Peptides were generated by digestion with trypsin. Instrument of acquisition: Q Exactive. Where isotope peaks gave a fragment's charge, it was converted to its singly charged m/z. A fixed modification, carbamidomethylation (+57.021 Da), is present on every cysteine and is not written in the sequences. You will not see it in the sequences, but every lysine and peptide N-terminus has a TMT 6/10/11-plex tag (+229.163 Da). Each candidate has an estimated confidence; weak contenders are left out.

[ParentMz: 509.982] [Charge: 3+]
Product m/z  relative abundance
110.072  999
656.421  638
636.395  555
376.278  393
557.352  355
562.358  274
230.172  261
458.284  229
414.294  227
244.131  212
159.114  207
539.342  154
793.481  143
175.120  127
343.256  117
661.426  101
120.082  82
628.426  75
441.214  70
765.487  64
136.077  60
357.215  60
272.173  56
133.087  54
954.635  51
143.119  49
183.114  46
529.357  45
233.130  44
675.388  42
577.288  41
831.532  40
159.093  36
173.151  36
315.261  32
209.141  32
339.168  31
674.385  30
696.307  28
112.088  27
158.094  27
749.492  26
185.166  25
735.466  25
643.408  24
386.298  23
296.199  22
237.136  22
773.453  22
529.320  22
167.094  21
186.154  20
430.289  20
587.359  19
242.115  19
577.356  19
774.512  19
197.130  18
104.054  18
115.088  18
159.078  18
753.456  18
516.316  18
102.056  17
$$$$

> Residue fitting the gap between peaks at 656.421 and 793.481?
Taking the difference yields 137.060, in agreement with histidine (H), residue mass 137.059.

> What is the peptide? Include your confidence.
1. LDVVHVPYK, 0.90
2. IDVVHVPYK, 0.10
These differ only by I and L, which have the same mass.

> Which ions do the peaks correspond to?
{"110.07": "imm H", "136.08": "imm Y", "197.13": "int VP", "209.14": "int VH-CO", "230.17": "intact tag", "237.14": "int VH", "315.26": "a1", "343.26": "b1", "376.28": "y1", "430.29": "a2", "458.28": "b2", "529.36": "a3", "539.34": "y2", "557.35": "b3", "628.43": "a4", "636.40": "y3", "656.42": "b4", "735.47": "y4", "765.49": "a5", "793.48": "b5"}

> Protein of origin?
Probable extra-cytoplasmic solute receptor (H16_A3203, Q0K6U3), residues 174 to 182; it is shared, with other genes numbering 1.